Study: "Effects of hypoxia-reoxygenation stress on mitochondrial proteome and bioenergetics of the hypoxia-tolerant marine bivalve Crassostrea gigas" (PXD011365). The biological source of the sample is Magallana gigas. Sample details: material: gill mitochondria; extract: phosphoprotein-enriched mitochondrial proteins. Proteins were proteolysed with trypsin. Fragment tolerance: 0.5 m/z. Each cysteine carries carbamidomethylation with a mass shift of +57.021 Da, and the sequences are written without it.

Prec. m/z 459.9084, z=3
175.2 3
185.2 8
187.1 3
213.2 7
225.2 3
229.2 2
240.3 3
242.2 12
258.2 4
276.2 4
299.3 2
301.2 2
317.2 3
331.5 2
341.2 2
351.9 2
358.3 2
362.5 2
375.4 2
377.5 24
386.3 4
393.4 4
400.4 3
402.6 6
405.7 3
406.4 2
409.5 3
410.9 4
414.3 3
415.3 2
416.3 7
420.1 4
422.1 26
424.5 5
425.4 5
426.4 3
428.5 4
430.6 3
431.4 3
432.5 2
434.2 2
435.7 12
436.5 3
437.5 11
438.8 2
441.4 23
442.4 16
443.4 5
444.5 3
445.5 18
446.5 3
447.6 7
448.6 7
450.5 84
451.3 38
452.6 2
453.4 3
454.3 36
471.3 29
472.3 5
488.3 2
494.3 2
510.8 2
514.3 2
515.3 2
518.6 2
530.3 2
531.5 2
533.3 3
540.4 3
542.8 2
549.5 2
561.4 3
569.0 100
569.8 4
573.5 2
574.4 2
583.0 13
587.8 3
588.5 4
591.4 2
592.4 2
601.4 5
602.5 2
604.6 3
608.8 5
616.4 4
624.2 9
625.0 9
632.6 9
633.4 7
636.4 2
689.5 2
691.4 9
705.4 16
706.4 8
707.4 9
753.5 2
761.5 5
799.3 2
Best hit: IQGGDPGHQIVEK, firm
Calculated monoisotopic mass: 1376.7048 Da
Neutral mass: 1376.703 Da
Residues whose order the peaks leave open: I1-Q2, G4-D5, P6-G7, H8-Q9, E12-K13
Annotated peaks:
mz,ion
276.2,y2 +EK
375.4,y3 +V
488.3,y4 +I
753.5,y6 +HQ
377.5,y6^2
569.0,y11^2
242.2,b2 +IQ
299.3,b3 +G
471.3,b5 +GD
445.5,y8-H2O^2 or b9^2
472.3,b5 isotope